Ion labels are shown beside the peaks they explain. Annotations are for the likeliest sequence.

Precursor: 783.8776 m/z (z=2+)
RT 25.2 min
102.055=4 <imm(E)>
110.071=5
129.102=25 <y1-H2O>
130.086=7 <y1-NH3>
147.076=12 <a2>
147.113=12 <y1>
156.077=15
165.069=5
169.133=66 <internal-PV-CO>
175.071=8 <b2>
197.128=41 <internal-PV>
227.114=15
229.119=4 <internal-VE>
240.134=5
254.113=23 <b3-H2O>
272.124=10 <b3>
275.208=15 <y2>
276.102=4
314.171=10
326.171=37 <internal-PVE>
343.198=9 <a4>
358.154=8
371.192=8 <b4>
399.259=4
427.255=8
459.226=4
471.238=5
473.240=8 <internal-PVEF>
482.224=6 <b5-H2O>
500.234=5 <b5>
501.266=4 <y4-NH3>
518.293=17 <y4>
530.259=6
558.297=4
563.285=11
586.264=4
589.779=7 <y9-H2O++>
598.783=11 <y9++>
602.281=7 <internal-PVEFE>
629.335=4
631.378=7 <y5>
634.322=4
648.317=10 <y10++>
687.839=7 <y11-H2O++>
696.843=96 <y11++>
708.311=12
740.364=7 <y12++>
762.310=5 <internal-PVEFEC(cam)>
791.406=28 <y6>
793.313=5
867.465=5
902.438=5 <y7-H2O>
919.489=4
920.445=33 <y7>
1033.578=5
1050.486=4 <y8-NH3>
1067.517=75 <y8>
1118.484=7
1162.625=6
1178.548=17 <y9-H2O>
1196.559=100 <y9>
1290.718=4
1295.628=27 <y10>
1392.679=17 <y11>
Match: SSPVEFEC(cam)INEKK, probability 0.99
Chemical formula: C67H107N17O24S
Theoretical neutral mass: 1565.7396 Da
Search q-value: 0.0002
Measured neutral mass: 1565.741 Da
Order not fixed by the main ion series: N10-E11

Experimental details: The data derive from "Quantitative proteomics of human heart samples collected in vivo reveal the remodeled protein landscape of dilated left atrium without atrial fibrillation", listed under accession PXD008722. The sample was taken from Homo sapiens. The sample: material: right atrium biopsy; clinical group: mitral valve regurgitation; fraction: 9. Proteins were digested with trypsin. Fragmentation was carried out by HCD, with Q Exactive as the instrument.